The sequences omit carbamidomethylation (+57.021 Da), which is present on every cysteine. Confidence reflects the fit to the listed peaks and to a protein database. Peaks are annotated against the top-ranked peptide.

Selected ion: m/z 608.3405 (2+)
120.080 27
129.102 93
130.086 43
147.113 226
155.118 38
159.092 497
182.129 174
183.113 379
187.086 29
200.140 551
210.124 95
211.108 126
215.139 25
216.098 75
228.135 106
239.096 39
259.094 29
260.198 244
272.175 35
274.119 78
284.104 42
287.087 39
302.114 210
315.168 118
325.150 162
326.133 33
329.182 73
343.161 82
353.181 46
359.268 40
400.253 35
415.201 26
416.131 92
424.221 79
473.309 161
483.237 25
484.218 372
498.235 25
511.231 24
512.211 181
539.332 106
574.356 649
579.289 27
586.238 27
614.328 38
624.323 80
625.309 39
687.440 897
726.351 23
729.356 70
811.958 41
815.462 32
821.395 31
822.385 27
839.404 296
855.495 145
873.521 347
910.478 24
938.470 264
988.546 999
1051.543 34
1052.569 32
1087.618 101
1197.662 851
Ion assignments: 988.55 [y_8], 687.44 [y_6], 574.36 [y_5], 200.14 [a_2], 159.09 [immonium W], 873.52 [y_7], 839.40 [b_7-H2O], 938.47 [b_8-H2O], 260.20 [y_2], 147.11 [y_1], 302.11 [internal-DW], 512.21 [b_4-NH3], 325.15 [b_3-H2O], 473.31 [y_4], 211.11 [b_2-NH3], 315.17 [a_3], 228.14 [b_2], 1087.62 [y_9], 210.12 [b_2-H2O], 129.10 [y_1-H2O], 343.16 [b_3], 274.12 [internal-DW-CO], 216.10 [internal-TN], 329.18 [internal-LTN], 130.09 [y_1-NH3], 359.27 [y_3], 326.13 [b_3-NH3], 415.20 [internal-DWL], 215.14 [internal-LT], 511.23 [b_4-H2O], 726.35 [b_6-NH3]
Rank 1: QVDWLTNVLK - almost certain, 99%
Explained intensity: 69%
Backbone bonds with an ion: 9 of 9
Precursor neutral mass: 1214.666 Da
Residues whose order the peaks leave open: none

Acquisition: Species listed for the study: Spodoptera frugiperda and Trichoplusia ni. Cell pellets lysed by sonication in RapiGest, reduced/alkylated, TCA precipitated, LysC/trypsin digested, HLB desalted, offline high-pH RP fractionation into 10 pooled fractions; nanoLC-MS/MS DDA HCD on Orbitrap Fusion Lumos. Experimental condition: strain: High Five; material: cells; extract: tryptic peptides, high pH reversed-phase prefractionated; method: MaxQuant Andromeda peak list, HCD FTMS. Proteolysis was carried out with trypsin. Processing: isotope clusters collapsed and converted to charge 1; other peaks left as measured.